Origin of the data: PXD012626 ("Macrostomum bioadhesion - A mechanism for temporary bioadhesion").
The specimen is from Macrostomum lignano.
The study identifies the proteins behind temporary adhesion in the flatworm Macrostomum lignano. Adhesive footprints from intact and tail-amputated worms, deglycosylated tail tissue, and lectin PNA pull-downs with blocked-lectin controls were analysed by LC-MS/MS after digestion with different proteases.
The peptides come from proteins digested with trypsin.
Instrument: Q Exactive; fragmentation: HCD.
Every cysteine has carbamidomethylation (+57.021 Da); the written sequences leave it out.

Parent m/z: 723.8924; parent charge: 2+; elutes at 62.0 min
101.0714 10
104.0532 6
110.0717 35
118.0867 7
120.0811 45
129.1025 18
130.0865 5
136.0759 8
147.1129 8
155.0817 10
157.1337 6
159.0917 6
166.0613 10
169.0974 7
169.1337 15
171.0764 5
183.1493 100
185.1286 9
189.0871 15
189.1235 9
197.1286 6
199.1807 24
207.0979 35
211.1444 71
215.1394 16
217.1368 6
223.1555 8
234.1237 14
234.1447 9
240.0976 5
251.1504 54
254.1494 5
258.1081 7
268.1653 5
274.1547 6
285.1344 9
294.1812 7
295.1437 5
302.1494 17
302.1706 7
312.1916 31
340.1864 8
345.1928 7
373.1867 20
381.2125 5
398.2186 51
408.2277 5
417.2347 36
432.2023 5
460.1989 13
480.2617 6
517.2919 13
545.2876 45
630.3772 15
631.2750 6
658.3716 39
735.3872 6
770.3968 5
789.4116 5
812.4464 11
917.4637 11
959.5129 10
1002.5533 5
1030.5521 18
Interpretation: LHFFIPGFAPLTS
Confidence: 0.99
Calculated mass: 1445.7707 Da; Error: -0.3 ppm; Share of listed intensity explained: 75%; Bond coverage: 8 of 12; Taxon: Macrostomum lignano; Measured neutral mass: 1445.770 Da; Peptide ends: one end was not made by the enzyme; Residues the ladder does not order: L1-H2, P6-G7, P10-L11, T12-S13
Annotated peaks:
m/z 110.07: imm. H
m/z 120.08: imm. F
m/z 155.08: internal-PG
m/z 169.10: internal-AP
m/z 183.15: internal-IP-28
m/z 189.09: y2-18
m/z 197.13: internal-LT-18
m/z 207.10: y2
m/z 211.14: internal-IP
m/z 215.14: internal-LT
m/z 223.16: a2
m/z 251.15: b2
m/z 268.17: internal-IPG
m/z 285.13: internal-HF
m/z 294.18: internal-PLT-18
m/z 295.14: internal-FF
m/z 302.15: internal-PGF
m/z 302.17: y3-18
m/z 312.19: internal-PLT
m/z 373.19: internal-PGFA
m/z 398.22: b3
m/z 408.23: internal-FFI
m/z 417.23: y4
m/z 432.20: internal-HFF
m/z 480.26: b8^2+
m/z 517.29: a4
m/z 545.29: b4
m/z 630.38: a5
m/z 658.37: b5
m/z 789.41: y8
m/z 812.45: b7
m/z 959.51: b8
m/z 1002.55: a9
m/z 1030.55: b9